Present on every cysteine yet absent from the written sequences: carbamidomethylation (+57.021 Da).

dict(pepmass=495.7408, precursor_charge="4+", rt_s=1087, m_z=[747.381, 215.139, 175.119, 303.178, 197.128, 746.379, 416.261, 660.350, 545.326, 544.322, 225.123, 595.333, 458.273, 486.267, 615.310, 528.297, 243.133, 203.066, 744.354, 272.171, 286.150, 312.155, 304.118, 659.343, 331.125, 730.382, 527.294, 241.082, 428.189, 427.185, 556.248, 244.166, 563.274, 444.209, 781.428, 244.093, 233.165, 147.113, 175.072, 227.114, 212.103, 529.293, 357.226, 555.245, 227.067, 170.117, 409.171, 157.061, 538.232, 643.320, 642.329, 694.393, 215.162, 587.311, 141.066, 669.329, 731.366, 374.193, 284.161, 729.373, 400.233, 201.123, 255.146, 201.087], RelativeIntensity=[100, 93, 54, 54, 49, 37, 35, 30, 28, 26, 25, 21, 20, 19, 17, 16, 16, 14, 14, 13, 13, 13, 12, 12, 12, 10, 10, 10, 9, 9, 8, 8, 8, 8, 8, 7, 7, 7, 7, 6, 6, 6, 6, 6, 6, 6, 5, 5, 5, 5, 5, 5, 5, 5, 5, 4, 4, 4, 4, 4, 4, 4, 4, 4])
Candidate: SRLEEEEDPNSVHSVPR
Reliability: 0.99
Modifications: none; Elemental formula: C81H130N26O32; Matched intensity: 20%; Species: Bos taurus; Neutral mass: 1978.934 Da
Annotated peaks: {"175.119": "y1", "595.333": "y5", "458.273": "y4", "486.267": "b4", "615.310": "b5", "744.354": "b6", "272.171": "y2", "781.428": "y7", "227.114": "b2-NH3", "357.226": "b3", "694.393": "y6", "587.311": "a5", "284.161": "internal SVP", "255.146": "y2-NH3"}

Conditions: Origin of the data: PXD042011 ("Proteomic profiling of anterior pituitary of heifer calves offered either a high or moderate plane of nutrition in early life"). The biological material was derived from Bos taurus. Conditions of this sample: material: anterior pituitary; time: 21 weeks of age. Protein cleavage by trypsin. Which instrument and fragmentation? Q Exactive HF and HCD.